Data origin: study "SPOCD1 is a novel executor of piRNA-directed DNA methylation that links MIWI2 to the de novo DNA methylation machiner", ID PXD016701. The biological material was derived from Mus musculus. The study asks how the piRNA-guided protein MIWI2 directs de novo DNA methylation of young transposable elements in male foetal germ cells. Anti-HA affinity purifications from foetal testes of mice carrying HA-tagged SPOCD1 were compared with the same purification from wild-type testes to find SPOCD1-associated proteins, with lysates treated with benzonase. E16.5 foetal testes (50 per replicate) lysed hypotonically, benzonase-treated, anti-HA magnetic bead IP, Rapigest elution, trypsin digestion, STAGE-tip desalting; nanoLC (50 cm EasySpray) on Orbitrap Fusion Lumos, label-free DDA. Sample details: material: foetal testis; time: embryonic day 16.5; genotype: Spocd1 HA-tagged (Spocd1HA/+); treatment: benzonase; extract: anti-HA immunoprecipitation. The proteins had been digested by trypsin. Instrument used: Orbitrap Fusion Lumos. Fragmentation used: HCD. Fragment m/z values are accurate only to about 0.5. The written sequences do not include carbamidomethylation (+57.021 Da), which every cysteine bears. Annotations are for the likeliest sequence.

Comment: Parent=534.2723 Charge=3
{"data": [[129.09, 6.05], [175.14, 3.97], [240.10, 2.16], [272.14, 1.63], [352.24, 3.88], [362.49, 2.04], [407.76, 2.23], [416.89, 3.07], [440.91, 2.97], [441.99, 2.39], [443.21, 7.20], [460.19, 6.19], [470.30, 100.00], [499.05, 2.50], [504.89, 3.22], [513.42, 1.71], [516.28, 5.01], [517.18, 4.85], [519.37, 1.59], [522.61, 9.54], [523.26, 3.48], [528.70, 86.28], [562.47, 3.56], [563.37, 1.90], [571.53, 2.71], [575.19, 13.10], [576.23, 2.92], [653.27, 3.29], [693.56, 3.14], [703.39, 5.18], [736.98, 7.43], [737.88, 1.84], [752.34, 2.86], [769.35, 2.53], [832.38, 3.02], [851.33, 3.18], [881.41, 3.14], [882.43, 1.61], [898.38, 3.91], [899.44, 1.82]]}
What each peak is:
  470.30 b14-H2O 3+
  575.19 y5
  736.98 y14 2+
  443.21 y4-NH3
  460.19 y4
  703.39 y6
  516.28 b5
  175.14 y1
  898.38 b9
  352.24 y6 2+
  653.27 b7-NH3
  881.41 b9-NH3
  693.56 y13 2+
  416.89 y7 2+
  832.38 y7
  576.23 y5 isotope
  752.34 b8-NH3
  769.35 b8
  899.44 b9 isotope
  272.14 y2
  882.43 b9-NH3 isotope
Potential peptides:
1. QSSRGPGVEKDSTPR - 99%
Matched intensity: 56% | Species: Mus musculus | Observed mass: 1599.795 Da